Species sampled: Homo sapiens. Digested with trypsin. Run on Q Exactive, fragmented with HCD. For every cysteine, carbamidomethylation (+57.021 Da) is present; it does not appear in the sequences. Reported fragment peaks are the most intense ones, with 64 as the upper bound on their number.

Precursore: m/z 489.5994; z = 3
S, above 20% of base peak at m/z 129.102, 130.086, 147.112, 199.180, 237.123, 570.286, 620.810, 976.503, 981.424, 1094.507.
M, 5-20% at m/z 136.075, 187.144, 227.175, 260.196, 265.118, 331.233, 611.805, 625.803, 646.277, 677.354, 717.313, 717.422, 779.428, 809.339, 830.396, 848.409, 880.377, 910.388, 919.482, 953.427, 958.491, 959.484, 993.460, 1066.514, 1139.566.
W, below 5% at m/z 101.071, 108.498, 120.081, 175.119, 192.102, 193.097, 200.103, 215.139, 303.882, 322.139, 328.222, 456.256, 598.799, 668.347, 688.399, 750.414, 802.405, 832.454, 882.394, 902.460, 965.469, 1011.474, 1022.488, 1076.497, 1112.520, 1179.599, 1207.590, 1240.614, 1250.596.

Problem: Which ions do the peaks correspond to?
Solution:
199.18 → a(2)+
620.81 → y(11)++
237.12 → int(TY-CO)
976.50 → y(9)+
147.11 → y(1)+
570.29 → y(10)++
129.10 → y(1)-H2O+
130.09 → y(1)-NH3+
227.18 → b(2)+
136.08 → imm. Y
1139.57 → y(10)+
260.20 → y(2)+
265.12 → int(TY)
331.23 → y(3)+
677.35 → y(12)++
959.48 → y(9)-NH3+
958.49 → y(9)-H2O+
919.48 → y(8)+
717.42 → y(6)+
611.81 → y(11)-H2O++
187.14 → int(IT-CO)
668.35 → y(12)-H2O++
215.14 → int(IT)
1207.59 → b(11)+
322.14 → int(TYG)
1240.61 → y(11)+
328.22 → b(3)+
1179.60 → a(11)+
832.45 → y(7)+
902.46 → y(8)-NH3+

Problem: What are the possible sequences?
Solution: {"LITYGSDRTEALK": 0.99}

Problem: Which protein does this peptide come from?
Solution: Propionyl-CoA carboxylase alpha chain, mitochondrial (PCCA, P05165), residues 452 to 464.

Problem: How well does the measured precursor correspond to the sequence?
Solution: Taking 489.5998 as the calculated m/z, the error equals -0.9 ppm.

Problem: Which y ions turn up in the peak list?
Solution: y1, y2, y3, y6, y7, y8, y9, y10, y11 and y12.